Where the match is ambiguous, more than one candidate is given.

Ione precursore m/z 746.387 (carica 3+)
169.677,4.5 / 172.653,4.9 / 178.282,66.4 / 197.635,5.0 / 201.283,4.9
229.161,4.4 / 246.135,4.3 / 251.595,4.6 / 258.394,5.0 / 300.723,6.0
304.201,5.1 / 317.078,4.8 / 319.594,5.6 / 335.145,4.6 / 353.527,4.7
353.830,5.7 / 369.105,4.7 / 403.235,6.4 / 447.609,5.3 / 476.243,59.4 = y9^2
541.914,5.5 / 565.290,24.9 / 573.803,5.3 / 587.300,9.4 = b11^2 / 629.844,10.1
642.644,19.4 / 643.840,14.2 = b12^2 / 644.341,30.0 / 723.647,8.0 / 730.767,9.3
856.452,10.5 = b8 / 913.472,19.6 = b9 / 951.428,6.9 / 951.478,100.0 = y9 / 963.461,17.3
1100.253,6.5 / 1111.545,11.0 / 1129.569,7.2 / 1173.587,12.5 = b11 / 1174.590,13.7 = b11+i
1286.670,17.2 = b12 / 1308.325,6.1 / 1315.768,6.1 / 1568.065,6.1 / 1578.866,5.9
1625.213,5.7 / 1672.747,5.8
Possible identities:
1) KADQAQTLGPYIPGEYTVSAK, probability 60%
Neutral mass: 2236.139 Da

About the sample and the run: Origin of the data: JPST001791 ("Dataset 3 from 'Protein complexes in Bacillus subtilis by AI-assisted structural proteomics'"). Species: Bacillus subtilis subsp. subtilis str. 168. Proteolysis was carried out with trypsin. Instrument: Orbitrap Fusion Lumos.